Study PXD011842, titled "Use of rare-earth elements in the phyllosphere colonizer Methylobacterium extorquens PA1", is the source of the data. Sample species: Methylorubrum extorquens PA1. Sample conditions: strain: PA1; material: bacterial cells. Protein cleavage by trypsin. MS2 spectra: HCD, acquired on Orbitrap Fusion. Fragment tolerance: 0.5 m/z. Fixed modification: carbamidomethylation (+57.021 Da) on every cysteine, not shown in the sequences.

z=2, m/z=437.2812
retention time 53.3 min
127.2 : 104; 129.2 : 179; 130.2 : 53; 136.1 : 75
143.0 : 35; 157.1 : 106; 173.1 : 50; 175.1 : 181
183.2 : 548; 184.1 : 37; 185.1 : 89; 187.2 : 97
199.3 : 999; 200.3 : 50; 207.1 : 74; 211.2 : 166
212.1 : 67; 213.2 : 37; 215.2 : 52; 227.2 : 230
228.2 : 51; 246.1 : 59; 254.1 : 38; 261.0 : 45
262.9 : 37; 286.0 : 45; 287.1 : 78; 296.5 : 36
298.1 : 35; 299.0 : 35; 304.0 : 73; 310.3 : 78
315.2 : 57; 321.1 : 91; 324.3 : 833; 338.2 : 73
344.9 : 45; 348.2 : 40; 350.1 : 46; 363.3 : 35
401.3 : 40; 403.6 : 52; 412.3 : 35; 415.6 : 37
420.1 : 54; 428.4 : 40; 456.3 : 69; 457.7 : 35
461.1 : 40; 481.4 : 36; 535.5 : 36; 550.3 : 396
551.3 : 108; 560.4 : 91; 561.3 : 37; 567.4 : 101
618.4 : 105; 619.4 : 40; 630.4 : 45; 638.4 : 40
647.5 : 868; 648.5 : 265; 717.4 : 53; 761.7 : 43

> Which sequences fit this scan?
#1 ILPIVYR, probability 0.90

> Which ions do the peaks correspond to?
a2 = 199.3; y5 = 647.5; b3 or y5^2+ = 324.3; y4 = 550.3; y5 isotope = 648.5; b2 = 227.2; y1 = 175.1; y4 isotope = 551.3; y1-18 = 157.1; immonium Y = 136.1; y2 = 338.2; y5-17 = 630.4

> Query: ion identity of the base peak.
Identity of m/z 199.3: a2 - the first 2 residues (IL), charge 1+, minus CO.